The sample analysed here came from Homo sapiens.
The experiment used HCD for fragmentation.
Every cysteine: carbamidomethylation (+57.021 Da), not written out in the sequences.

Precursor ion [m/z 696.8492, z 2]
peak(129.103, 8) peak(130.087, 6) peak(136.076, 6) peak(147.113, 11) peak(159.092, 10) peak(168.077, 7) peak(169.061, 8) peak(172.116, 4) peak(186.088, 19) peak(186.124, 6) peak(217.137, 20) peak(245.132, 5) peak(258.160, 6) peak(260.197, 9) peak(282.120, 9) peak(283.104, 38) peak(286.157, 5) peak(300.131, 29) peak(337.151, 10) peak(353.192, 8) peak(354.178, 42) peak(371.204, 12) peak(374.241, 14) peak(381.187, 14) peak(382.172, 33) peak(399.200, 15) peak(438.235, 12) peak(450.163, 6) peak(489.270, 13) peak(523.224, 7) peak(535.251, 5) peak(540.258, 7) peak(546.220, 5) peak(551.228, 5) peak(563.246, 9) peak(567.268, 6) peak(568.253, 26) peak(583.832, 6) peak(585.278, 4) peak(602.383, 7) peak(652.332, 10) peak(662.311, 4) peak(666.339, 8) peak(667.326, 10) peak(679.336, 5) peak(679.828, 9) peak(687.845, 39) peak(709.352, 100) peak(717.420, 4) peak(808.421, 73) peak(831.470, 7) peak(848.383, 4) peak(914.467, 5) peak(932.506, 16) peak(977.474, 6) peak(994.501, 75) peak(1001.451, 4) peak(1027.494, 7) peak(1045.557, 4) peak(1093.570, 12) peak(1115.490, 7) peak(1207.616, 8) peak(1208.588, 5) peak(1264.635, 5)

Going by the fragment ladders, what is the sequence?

The neutral mass of the precursor (m/z 696.8492, 2+) is 1391.684 Da.

With water plus a proton (19.018) as the starting point, the y ladder from the C-terminus reads:
y1 147.113: +128.095 = K
y2 260.197: +113.084 = L/I
y3 374.241: +114.044 = N
y4 489.270: +115.029 = D
y5 652.332: +163.062 = Y
y6 709.352: +57.020 = G
y7 808.421: +99.069 = V
y8 994.501: +186.080 = W
y9 1093.570: +99.069 = V
y10 1207.616: +114.046 = N
y11 1264.635: +57.019 = G
Whole peptide (MH+) minus the last y ion: 128.06 = Q

b ions read from the N-terminal end; the starting point is a proton (1.007):
b2 186.088: +185.081 = possibly A + N, or G + Q (order not shown)
b3 300.131: +114.043 = N
b4 399.200: +99.069 = V
b5 585.278: +186.078 = W

For the matched peptide, QGNVWVGYDNIK, the calculated mass is 1391.683 Da. The steps do not tell L from I, so the letters chosen there are not shown by the ladders.

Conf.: 0.99
What each peak is:
m/z 129.103: y1-H2O
m/z 130.087: y1-NH3
m/z 136.076: immonium Y
m/z 147.113: y1
m/z 159.092: immonium W
m/z 168.077: b2-H2O
m/z 169.061: b2-NH3
m/z 186.088: b2
m/z 258.160: internal-VW-CO
m/z 260.197: y2
m/z 282.120: b3-H2O
m/z 283.104: b3-NH3
m/z 286.157: internal-VW
m/z 300.131: b3
m/z 371.204: a4
m/z 374.241: y3
m/z 381.187: b4-H2O
m/z 382.172: b4-NH3
m/z 399.200: b4
m/z 450.163: internal-GYDN
m/z 489.270: y4
m/z 567.268: b5-H2O
m/z 568.253: b5-NH3
m/z 585.278: b5
m/z 652.332: y5
m/z 666.339: b6-H2O
m/z 667.326: b6-NH3
m/z 687.845: parent-H2O(2+)
m/z 709.352: y6
m/z 808.421: y7
m/z 977.474: y8-NH3
m/z 994.501: y8
m/z 1001.451: b9-H2O
m/z 1093.570: y9
m/z 1115.490: b10-H2O
m/z 1207.616: y10
m/z 1264.635: y11